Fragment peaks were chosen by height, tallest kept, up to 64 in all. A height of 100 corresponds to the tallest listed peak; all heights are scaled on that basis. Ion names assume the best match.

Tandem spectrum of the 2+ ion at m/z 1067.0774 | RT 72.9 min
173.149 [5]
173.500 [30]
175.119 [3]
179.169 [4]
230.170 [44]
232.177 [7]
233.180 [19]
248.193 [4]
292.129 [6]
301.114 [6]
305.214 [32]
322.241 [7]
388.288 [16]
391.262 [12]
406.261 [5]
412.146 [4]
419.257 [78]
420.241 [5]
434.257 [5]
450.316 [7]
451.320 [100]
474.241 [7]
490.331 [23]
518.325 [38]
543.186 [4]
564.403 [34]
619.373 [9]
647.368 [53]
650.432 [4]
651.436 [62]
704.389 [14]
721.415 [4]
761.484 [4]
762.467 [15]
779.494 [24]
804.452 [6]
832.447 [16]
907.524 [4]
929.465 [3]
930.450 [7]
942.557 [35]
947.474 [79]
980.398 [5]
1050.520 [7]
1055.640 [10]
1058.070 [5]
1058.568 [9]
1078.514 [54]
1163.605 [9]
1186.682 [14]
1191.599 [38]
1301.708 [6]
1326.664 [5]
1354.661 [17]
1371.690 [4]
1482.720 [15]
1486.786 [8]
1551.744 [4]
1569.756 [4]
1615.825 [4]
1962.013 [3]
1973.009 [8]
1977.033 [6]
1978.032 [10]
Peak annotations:
y1: 451.320
b6: 947.474
b1: 419.257
y3: 651.436
b7: 1078.514
b3: 647.368
b2: 518.325
b8: 1191.599
y5: 942.557
y2: 564.403
tag ion: 305.214
y4: 779.494
a2: 490.331
b9: 1354.661
b5: 832.447
y4-NH3: 762.467
b10: 1482.720
y7: 1186.682
b4: 704.389
a1: 391.262
y6: 1055.640
a3: 619.373
precursor-NH3(2+): 1058.568
a8: 1163.605
y10: 1486.786
a7: 1050.520
b6-NH3: 930.450
internal YQ: 292.129
y8: 1301.708
a5: 804.452
internal GQD: 301.114
precursor-H2O(2+): 1058.070
a9: 1326.664
y4-H2O: 761.484
b11-H2O: 1551.744
b11: 1569.756
y11: 1615.825
b6-H2O: 929.465
Possible sequences:
1. [TMTpro]-NVEGQDMLYQSLK[TMTpro], probability 99%
Calculated mass: 2132.1433 Da; Cleavages seen: 12 of 12; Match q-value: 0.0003; Taxon: Rattus norvegicus

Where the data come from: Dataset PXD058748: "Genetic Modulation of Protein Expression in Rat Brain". This one is from Rattus norvegicus. Experimental condition: material: whole brain. Enzyme: trypsin. How were the spectra acquired? On Orbitrap Fusion, using HCD.